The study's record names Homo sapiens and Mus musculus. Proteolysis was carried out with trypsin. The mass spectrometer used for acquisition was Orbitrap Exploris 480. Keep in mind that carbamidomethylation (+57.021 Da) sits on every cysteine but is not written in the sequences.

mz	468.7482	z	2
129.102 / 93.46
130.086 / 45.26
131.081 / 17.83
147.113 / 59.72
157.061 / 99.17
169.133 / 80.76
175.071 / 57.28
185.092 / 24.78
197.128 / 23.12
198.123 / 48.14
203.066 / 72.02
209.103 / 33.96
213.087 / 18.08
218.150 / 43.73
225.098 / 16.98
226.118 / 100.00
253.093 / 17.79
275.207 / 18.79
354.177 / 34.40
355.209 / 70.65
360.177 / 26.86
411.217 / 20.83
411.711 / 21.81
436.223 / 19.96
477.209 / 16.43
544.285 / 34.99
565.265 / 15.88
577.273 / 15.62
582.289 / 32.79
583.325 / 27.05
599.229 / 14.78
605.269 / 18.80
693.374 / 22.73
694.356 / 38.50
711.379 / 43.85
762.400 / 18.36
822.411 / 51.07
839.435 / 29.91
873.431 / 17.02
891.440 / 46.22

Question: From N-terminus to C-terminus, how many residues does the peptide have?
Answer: It has 8 residues.

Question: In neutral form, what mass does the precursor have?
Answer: Take the m/z, subtract 1.00728, multiply what remains by 2, and you get 935.482 Da.

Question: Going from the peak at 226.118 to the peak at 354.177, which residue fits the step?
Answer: The peaks are 128.059 apart, matching glutamine (Q) with residue mass 128.059.

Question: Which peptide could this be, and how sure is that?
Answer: PQQIDHAK
Assignment confidence: 99%
Lower-ranked matches: none

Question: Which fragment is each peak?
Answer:
mz,ion
129.102,y1-H2O
130.086,y1-NH3
147.113,y1
198.123,a2
209.103,HA internal
218.150,y2
225.098,DH-CO internal
226.118,b2
253.093,DH internal
354.177,b3
355.209,y3
360.177,b6 2+
411.217,y7-H2O 2+
411.711,y7-NH3 2+
565.265,b5-NH3
582.289,b5
583.325,y5
693.374,y6-H2O
694.356,y6-NH3
711.379,y6
822.411,y7-NH3
839.435,y7

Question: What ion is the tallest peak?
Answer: Ion b2 is the peak at m/z 226.118: the first 2 residues (PQ), charge 1+.

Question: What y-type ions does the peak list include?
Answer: y1, y2, y3, y5, y6 and y7.